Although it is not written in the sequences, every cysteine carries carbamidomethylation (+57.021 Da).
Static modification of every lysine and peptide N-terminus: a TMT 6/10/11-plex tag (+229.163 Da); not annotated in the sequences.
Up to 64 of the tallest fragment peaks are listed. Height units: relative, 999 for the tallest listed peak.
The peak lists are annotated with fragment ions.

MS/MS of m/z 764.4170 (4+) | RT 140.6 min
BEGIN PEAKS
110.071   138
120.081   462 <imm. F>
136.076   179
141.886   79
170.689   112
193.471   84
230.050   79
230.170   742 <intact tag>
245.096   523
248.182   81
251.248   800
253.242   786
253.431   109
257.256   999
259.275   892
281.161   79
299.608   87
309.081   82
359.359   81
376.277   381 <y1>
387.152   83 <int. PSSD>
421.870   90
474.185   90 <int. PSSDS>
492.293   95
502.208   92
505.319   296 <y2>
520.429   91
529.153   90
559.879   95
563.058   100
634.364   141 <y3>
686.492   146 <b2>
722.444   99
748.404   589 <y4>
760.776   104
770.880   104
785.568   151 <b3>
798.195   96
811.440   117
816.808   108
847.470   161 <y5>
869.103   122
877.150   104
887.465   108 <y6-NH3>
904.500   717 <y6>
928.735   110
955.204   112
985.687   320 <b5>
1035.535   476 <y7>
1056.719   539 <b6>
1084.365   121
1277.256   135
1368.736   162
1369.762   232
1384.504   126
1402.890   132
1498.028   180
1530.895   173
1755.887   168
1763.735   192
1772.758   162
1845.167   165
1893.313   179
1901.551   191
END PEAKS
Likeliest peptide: KVVISAPSSDSPM(ox)FVMGVNEEK
Conf.: near certain
Formula: C126[13C]12H227N28[15N]3O41S2
Calculated monoisotopic mass: 3053.6386 Da
Cleavages seen: 11 of 21
From protein: Glyceraldehyde-3-phosphate dehydrogenase (MGAL_10B004219, A0A8B6DZ81)
Precursor neutral mass: 3053.639 Da

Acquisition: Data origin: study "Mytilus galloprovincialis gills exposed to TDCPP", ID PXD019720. Sample species: Mytilus galloprovincialis. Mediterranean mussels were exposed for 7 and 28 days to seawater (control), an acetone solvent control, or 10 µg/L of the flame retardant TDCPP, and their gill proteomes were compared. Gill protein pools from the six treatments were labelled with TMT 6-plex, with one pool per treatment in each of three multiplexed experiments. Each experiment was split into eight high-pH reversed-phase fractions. Sample details: run type: fraction series; material: gills; mixed conditions: control, solvent control (acetone) and TDCPP 10 µg/L at 7 and 28 days; extract: high pH reversed-phase peptide fraction; fraction: fraction 6. Protein digestion was performed with trypsin. What were the spectra measured on? LTQ Orbitrap Elite.